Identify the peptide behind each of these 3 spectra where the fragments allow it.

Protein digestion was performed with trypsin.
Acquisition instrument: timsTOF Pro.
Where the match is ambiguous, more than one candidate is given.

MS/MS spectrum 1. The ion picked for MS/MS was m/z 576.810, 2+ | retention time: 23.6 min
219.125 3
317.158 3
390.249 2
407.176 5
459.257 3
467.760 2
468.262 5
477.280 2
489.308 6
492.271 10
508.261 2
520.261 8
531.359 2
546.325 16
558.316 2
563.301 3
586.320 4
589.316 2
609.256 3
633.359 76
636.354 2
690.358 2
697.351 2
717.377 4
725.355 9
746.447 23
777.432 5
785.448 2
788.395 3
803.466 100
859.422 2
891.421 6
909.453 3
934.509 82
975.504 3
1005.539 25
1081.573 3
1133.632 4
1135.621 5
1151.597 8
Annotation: {"y5": 546.325, "y6 +S": 633.359, "y7 +L": 746.447, "b3 +KMM[Oxidation]": 407.176, "b4 +L": 520.261, "a4": 492.271}
Top candidate: KMM[Oxidation]LSQIASK
How sure: tentative
Lower-ranked matches: KM[Oxidation]MLSQIASK - speculative
The site of the modification is ambiguous.

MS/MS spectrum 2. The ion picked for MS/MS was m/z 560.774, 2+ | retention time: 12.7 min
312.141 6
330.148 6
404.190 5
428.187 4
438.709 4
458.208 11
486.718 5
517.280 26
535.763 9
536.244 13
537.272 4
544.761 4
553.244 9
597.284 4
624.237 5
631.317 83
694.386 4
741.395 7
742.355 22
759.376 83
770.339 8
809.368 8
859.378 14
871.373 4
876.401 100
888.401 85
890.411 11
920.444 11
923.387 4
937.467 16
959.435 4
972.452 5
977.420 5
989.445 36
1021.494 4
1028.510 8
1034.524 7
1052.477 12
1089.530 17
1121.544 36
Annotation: {"y3 +NDR": 404.190, "y4 +L": 517.280, "y5 +N": 631.317, "y6 +Q": 759.376, "y6-17": 742.355, "y7-18": 888.401, "y8-18": 989.445}
Top candidate: ITM[Oxidation]QNLNDR
How sure: speculative
Lower-ranked matches: LTM[Oxidation]QNLNDR - speculative
The I/L forms fit the peaks equally well.

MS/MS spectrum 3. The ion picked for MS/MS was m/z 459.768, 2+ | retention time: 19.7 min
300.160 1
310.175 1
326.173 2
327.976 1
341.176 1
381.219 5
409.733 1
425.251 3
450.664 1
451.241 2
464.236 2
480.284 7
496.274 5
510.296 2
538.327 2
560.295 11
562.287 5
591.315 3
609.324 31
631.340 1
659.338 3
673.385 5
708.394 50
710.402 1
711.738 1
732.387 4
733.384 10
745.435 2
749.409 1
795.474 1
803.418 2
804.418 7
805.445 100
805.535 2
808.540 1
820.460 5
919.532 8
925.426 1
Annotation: {"y2 +YK": 310.175, "y3 +A": 381.219, "y4 +V": 480.284, "y5 +E": 609.324, "y6 +V": 708.394, "y7 +P": 805.445, "b5": 538.327, "y5-18": 591.315, "internal-PVE": 326.173, "internal-PVEVA": 496.274, "internal-PVEVAY": 659.338}
Top candidate: LPVEVAYK
How sure: good
Elemental formula: C44H71N9O12
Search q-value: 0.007
Stretches of unproven order: Y7-K8